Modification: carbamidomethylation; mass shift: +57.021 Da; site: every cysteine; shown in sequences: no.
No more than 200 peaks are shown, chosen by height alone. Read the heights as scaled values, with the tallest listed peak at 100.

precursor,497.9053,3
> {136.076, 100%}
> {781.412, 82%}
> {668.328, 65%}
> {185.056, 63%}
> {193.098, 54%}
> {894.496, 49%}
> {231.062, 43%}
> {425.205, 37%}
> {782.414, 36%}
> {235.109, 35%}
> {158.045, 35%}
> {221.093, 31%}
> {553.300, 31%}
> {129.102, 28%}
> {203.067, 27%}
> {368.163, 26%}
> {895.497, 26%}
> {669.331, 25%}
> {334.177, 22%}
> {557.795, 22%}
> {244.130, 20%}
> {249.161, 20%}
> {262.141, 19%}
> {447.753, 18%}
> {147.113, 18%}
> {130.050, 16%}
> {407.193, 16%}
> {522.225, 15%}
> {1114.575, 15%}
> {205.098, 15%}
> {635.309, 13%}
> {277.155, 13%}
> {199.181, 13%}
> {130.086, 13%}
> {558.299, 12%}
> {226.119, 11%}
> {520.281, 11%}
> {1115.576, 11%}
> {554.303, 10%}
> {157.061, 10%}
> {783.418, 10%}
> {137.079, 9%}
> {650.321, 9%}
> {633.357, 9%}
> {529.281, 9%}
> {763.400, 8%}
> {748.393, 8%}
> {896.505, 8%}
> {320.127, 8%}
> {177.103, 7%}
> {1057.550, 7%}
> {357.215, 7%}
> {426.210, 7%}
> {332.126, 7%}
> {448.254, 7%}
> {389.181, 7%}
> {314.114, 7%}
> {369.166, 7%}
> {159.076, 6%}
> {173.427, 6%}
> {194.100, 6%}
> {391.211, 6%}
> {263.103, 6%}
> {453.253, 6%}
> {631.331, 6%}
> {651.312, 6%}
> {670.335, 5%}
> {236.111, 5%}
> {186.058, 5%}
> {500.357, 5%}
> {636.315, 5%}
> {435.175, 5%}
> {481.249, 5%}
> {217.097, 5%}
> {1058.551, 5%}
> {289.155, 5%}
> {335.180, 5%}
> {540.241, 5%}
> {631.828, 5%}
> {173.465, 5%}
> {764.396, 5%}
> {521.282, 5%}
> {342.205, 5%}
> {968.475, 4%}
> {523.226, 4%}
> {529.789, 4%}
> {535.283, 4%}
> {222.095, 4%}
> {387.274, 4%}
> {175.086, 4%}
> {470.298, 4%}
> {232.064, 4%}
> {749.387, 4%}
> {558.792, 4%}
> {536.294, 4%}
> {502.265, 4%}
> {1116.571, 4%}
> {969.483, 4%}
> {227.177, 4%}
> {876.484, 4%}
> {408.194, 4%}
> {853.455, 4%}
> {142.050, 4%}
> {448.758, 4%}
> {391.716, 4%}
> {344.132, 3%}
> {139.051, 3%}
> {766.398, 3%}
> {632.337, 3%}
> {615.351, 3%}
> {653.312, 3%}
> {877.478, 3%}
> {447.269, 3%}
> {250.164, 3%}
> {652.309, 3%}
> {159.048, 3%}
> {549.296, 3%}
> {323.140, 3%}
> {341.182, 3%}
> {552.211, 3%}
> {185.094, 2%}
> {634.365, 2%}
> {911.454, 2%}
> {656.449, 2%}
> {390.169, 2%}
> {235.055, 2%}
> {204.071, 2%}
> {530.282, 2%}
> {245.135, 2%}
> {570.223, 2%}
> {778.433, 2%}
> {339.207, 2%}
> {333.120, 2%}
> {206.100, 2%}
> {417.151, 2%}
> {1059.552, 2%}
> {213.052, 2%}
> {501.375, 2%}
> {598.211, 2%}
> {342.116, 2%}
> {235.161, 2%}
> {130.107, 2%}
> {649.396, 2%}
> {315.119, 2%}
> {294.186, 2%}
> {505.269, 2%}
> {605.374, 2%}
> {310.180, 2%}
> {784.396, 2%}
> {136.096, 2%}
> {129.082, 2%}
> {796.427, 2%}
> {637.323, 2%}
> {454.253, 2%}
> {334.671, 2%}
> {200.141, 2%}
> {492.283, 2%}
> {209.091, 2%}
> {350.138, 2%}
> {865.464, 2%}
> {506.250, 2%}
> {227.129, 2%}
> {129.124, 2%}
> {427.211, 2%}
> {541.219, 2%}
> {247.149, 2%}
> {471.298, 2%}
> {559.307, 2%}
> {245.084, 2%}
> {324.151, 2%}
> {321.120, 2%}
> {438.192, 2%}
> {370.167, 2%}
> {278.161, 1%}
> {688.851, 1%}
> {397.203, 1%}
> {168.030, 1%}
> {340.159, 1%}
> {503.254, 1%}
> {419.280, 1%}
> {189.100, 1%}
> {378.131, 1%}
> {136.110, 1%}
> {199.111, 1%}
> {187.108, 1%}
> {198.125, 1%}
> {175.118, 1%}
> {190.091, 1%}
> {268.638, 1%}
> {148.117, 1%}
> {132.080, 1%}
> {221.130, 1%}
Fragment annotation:
- 147.113: y_1
- 262.141: y_2
- 425.205: y_3
- 553.300: y_4
- 277.155: y_4++
- 668.328: y_5
- 334.671: y_5++
- 781.412: y_6
- 391.211: y_6++
- 894.496: y_7
- 447.753: y_7++
- 1057.550: y_8
- 529.281: y_8++
- 1114.575: y_9
- 557.795: y_9++
- 631.331: y_10++
- 688.851: y_11++
- 231.062: b_2
- 378.131: b_3
- 598.211: b_5
- 129.102: y_1-H2O
- 130.086: y_1-NH3
- 244.130: y_2-H2O
- 407.193: y_3-H2O
- 535.283: y_4-H2O
- 268.638: y_4-NH3++
- 650.321: y_5-H2O
- 763.400: y_6-H2O
- 876.484: y_7-H2O
- 520.281: y_8-H2O++
- 213.052: b_2-H2O
- 203.067: a_2
- 350.138: a_3
- 570.223: a_5
- 177.103: internal-FG-CO
- 193.098: internal-GY-CO
- 199.181: internal-LI-CO
- 205.098: internal-FG
- 221.093: internal-GY
- 227.177: internal-LI
- 235.109: internal-DF-CO
- 263.103: internal-DF
- 320.127: internal-DFG
- 334.177: internal-GYL
- 342.205: internal-LID
- 357.215: internal-IDK
- 368.163: internal-FGY
- 470.298: internal-LIDK
- 481.249: internal-FGYL
- 505.269: internal-YLID
- 522.225: internal-DKYD
- 136.076: immonium Y
- 137.079: immonium Y M+1
- 148.117: y_1 M+1
- 194.100: internal-GY-CO M+1
- 204.071: a_2 M+1
- 206.100: internal-FG M+1
- 222.095: internal-GY M+1
- 232.064: b_2 M+1
- 236.111: internal-DF-CO M+1
- 245.135: y_2-H2O M+1
- 335.180: internal-GYL M+1
- 369.166: internal-FGY M+1
- 370.167: internal-FGY M+2
- 391.716: y_6++ M+1
- 408.194: y_3-H2O M+1
- 426.210: y_3 M+1
- 427.211: y_3 M+2
- 448.254: y_7++ M+1
- 448.758: y_7++ M+2
- 471.298: internal-LIDK M+1
- 523.226: internal-DKYD M+1
- 554.303: y_4 M+1
- 558.299: y_9++ M+1
- 631.828: y_10++ M+1
- 669.331: y_5 M+1
- 670.335: y_5 M+2
- 782.414: y_6 M+1
- 783.418: y_6 M+2
- 895.497: y_7 M+1
- 896.505: y_7 M+2
- 1058.551: y_8 M+1
- 1059.552: y_8 M+2
- 1115.576: y_9 M+1
- 1116.571: y_9 M+2
Putative peptide: N[+0.9840]DFGYLIDKYDK
Certainty: low
Other candidates: N[+0.9840]DFGYIIDKYDK (low)
I/L variants: identical fragment masses.
Neutral mass: 1490.694 Da

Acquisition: Origin (species): Fusobacterium nucleatum subsp. nucleatum ATCC 23726. Sample conditions: strain: ATCC 23726. The peptides come from proteins digested with trypsin. For these measurements the instrument was Orbitrap Fusion and fragmentation was done by HCD.